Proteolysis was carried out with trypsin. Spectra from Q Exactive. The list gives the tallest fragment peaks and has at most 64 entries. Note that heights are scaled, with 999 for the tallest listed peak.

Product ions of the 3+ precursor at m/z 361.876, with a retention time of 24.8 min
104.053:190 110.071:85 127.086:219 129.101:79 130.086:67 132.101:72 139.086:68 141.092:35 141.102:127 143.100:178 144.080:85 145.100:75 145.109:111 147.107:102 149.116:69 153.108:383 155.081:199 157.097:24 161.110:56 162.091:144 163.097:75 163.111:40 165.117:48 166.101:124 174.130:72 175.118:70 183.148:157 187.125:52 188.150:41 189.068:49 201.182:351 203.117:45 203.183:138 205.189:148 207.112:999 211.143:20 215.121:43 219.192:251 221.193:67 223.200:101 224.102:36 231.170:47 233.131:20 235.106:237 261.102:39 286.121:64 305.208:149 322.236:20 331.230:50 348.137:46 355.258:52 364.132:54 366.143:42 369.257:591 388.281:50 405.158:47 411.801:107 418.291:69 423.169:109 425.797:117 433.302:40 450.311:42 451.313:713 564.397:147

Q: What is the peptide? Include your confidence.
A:
#1 AFM(ox)GPLK(itraq8) (confidence 95%)

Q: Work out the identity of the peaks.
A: {"104.05": "imm. M", "305.21": "cleaved tag", "331.23": "y3^2", "348.14": "b3-H2O", "366.14": "b3", "405.16": "b4-H2O", "423.17": "b4", "433.30": "y1-H2O", "451.31": "y1", "564.40": "y2"}